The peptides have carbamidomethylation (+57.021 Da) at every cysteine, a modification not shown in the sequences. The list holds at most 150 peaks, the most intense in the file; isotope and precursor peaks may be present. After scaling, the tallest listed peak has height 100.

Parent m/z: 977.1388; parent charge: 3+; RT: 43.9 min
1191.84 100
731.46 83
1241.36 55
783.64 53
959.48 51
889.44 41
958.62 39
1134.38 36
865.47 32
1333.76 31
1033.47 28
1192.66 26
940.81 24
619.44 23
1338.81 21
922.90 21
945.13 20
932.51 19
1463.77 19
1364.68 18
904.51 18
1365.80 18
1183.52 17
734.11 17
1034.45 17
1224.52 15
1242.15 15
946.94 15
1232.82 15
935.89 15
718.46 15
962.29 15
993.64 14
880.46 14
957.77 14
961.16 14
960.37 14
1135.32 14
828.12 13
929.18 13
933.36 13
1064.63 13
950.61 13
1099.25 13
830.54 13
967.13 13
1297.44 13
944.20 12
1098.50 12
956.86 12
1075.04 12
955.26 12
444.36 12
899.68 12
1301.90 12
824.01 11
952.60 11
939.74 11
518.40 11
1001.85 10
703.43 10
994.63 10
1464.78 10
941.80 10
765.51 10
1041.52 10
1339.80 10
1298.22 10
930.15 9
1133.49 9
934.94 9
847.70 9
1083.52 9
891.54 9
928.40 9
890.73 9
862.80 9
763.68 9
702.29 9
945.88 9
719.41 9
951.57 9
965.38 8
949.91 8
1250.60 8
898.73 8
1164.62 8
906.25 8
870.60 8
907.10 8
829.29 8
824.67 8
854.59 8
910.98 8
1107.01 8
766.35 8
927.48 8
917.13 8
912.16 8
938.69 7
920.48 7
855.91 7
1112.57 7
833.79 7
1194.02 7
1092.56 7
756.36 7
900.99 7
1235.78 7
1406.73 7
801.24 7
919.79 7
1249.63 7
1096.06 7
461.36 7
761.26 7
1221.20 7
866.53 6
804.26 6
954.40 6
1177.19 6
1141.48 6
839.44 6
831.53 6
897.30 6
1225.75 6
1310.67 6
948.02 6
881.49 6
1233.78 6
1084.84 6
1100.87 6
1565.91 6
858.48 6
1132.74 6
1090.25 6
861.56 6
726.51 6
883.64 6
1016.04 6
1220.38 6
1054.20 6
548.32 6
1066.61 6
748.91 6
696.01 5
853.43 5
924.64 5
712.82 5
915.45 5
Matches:
- YTALVDAEEKEDVKNCAQFVTGSQAR	high
PTMs: only the fixed ones | Chemical formula: C124H197N35O45S | Calculated monoisotopic mass: 2928.3924 Da | Explained intensity: 29% | Bonds covered: 16 of 25 | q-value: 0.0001 | Protein: ATP synthase peripheral stalk subunit d, mitochondrial (Atp5pd, P31399) | Species: Rattus norvegicus | Observed mass: 2928.395 Da | Order taken from the database: Y1-T2, A3-L4, A7-E11, S23-R26
Labelled peaks:
461.36 → y4
518.40 → y5
619.44 → y6
718.46 → y7
865.47 → y8
993.64 → y9
1064.63 → y10
1224.52 → y11
1338.81 → y12
734.11 → y13++
1565.91 → y14
783.64 → y14++
1134.38 → y20++
1191.84 → y21++
1241.36 → y22++
889.44 → y24+++
548.32 → b5
1249.63 → b11
1364.68 → b12
1463.77 → b13
719.41 → y7 13C
866.53 → y8 13C
994.63 → y9 13C
1339.80 → y12 13C
1365.80 → b12 13C
1464.78 → b13 13C

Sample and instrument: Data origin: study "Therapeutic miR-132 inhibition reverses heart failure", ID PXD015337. The sample under study is from Rattus norvegicus. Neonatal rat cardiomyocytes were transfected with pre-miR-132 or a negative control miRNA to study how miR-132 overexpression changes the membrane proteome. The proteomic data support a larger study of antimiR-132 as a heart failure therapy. Protein cleavage by trypsin. MS/MS acquired on Orbitrap Fusion Lumos. Low-resolution MS/MS; allow 0.5 m/z on fragment masses.